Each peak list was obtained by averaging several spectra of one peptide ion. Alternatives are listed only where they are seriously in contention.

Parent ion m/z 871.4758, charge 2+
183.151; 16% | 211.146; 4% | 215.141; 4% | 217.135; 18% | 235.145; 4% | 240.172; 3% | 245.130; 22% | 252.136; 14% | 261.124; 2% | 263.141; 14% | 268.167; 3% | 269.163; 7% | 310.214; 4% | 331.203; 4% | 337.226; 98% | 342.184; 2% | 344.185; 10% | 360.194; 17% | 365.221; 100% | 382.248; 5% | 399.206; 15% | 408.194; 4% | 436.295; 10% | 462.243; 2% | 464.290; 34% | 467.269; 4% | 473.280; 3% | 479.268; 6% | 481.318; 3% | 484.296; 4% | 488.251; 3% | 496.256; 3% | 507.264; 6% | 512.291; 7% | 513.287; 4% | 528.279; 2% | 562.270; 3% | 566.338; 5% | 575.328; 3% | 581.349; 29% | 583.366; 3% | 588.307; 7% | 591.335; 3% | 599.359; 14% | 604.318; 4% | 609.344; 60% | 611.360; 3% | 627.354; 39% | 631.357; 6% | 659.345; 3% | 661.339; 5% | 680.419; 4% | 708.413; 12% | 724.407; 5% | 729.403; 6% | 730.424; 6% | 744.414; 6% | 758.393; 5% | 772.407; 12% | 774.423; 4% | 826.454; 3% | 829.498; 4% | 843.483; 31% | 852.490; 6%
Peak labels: 631.36 y7; 730.42 y8; 829.50 y9; 513.29 y11-H2O++
Best hit: N(deam)IGLTAQDVVVGIAASGR
Est. probability: 0.60
Alternatives: YVPHFKPGKELRDR, probability 0.05; anything else, probability 0.35

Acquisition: The origin of the sample is Escherichia coli. The technique used to fragment the peptides was HCD.